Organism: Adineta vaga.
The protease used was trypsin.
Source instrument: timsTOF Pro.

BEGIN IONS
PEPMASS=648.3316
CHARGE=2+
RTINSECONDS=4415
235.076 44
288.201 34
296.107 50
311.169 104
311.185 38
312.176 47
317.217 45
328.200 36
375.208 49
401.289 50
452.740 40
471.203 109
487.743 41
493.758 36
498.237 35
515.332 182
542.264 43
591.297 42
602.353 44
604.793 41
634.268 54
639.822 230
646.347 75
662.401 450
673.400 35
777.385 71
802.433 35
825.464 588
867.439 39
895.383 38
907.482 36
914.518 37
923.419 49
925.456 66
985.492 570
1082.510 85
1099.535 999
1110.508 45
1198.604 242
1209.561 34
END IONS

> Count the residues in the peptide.
10 residues.

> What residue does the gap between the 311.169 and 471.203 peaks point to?
For a gap of 160.034, the match is cysteine (C) with carbamidomethylation, with residue mass 160.031.

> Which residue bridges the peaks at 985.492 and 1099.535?
Spacing 114.043 -> asparagine (N), residue mass 114.043.

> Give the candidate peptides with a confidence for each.
PVNC(+57.02)YFNIIR - 99%

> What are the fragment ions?
y2 = 288.20, b3 = 311.17, y3 = 401.29, b4 = 471.20, y4 = 515.33, y9-NH3++ = 591.30, b5 = 634.27, parent-NH3++ = 639.82, y5 = 662.40, y6 = 825.46, b7 = 895.38, y7 = 985.49, y8-NH3 = 1082.51, y8 = 1099.54, y9 = 1198.60